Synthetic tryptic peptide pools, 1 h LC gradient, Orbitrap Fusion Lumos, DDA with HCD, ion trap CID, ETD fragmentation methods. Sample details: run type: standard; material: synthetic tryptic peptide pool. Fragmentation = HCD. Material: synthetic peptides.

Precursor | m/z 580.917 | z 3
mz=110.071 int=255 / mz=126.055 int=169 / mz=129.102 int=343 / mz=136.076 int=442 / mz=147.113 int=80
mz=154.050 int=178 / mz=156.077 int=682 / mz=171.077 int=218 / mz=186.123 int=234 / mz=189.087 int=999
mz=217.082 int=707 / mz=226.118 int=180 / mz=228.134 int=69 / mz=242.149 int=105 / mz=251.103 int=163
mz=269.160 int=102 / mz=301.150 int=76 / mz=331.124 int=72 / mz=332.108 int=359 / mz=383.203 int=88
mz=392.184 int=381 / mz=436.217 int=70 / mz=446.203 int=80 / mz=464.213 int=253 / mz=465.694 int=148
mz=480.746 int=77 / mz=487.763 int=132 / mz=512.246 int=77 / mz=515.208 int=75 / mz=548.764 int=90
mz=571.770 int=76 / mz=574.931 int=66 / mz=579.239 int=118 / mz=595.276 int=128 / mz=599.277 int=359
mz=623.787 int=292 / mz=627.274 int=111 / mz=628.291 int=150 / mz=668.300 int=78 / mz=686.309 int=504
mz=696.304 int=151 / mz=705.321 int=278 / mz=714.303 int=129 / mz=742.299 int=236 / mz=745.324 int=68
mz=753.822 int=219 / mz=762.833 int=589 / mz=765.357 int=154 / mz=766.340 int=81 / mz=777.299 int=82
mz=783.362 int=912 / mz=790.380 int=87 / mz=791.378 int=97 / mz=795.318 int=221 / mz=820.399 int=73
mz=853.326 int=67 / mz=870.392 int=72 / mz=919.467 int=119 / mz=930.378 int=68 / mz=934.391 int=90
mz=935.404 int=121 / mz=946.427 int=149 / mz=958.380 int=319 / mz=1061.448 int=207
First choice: SEDYGKDYPSSENLH - almost certain
PTMs: none | Elemental formula: C74H105N19O30 | Matched intensity: 72% | Bonds covered: 13 of 14 | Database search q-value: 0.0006 | Cleavage: one end was not made by the enzyme | Residues the ladder does not order: S1-E2
Peaks accounted for: 156.077 is y1; 269.160 is y2; 383.203 is y3; 512.246 is y4; 599.277 is y5; 686.309 is y6; 783.362 is y7; 392.184 is y7++; 946.427 is y8; 1061.448 is y9; 595.276 is y10++; 623.787 is y11++; 705.321 is y12++; 762.833 is y13++; 217.082 is b2; 332.108 is b3; 795.318 is b7; 958.380 is b8; 668.300 is y6-H2O; 765.357 is y7-H2O; 766.340 is y7-NH3; 753.822 is y13-H2O++; 777.299 is b7-H2O; 189.087 is a2; 930.378 is a8; 186.123 is internal GK; 228.134 is internal NL; 301.150 is internal GKD; 331.124 is internal SEN; 464.213 is internal DYGK; 515.208 is internal PSSEN; 628.291 is internal PSSENL; 110.071 is immonium H; 136.076 is immonium Y